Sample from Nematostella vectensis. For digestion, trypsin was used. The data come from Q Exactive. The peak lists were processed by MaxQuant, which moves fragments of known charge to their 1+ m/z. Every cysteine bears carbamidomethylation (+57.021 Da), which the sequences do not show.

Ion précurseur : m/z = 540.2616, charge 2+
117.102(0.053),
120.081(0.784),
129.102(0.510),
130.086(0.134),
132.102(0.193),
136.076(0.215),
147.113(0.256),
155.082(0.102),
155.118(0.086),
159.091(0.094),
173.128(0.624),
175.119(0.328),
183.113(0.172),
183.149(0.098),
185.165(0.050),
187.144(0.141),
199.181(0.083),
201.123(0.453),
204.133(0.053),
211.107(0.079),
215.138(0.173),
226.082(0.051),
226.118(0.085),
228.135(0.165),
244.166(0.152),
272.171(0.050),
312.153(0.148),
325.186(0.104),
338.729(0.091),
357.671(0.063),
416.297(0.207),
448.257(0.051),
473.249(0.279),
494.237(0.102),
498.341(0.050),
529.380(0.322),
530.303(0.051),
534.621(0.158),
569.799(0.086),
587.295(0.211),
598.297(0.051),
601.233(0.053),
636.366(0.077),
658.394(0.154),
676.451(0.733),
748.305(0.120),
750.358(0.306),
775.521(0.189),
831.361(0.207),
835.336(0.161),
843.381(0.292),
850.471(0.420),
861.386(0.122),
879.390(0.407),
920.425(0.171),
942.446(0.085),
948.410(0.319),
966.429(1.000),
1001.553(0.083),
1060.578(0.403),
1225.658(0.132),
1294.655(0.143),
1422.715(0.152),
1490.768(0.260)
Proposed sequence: LSEYNHGFL 99%
Modifications: none | Calculated mass: 1078.5084 Da | Precursor error: +0.3 ppm | Intensity explained: 41% | Source protein: Acid phosphatase (NEMVEDRAFT_v1g239170, A7RLP2) | Residues: 209-217 | Organism: Nematostella vectensis | Neutral mass: 1078.509 Da | Order taken from the database: H6-F8
Peaks accounted for: F immonium 120.081 | y1 132.102 | Y immonium 136.076 | a2 173.128 | b2-H2O 183.113 | b2 201.123 | b3-H2O 312.153 | y4 473.249 | y5 587.295 | y6 750.358 | y7-H2O 861.386 | y7 879.390 | a8 920.425 | b8 948.410 | y8 966.429